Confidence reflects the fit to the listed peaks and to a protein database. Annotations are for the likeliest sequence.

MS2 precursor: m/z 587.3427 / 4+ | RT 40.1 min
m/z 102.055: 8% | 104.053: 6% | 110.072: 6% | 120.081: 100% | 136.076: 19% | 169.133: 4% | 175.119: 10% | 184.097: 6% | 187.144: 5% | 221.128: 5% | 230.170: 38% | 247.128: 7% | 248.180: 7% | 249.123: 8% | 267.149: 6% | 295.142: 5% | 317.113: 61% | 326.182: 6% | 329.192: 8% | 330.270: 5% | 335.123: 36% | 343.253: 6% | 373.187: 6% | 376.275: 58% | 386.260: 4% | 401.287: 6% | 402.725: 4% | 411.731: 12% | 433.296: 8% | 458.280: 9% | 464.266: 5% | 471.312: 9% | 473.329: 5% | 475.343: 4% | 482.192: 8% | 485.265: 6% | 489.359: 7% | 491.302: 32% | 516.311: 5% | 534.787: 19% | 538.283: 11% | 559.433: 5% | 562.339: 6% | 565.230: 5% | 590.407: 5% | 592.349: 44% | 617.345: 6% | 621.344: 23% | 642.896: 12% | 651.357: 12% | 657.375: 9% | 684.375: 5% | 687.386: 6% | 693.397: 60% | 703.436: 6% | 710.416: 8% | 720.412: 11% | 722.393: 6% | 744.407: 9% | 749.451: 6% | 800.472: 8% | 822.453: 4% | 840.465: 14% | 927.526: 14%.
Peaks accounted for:
ion	m/z
y1	175.119
y3	401.287
y4	516.311
y8	927.526
y8^2	464.266
y9^2	642.896
y11^2	749.451
b2	458.280
b3	621.344
b4	720.412
b8^2	710.416
imm E	102.055
imm Y	136.076
whole tag	230.170
ID: (tmt)-EVYVENVK(tmt)PSQVDLLR (90%)
Elemental formula: C100[13C]8H178N24[15N]2O31 | Mass error: +2.4 ppm | Backbone bonds with an ion: 9 of 15 | Source protein: DUF3536 domain-containing protein (DQK91_14060, A0A6P1ZH06) | Protein positions: 505-520 | Order not shown by the fragments: E1-V2, N6-V7, P9-V12

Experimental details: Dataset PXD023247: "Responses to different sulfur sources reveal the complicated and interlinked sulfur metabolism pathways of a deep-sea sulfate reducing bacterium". In terms of species, the sample is from Oceanidesulfovibrio marinus. Sample details: run type: fraction series; strain: CS1; material: cells. Protease for the digest: trypsin. Acquisition: HCD on Q Exactive Plus.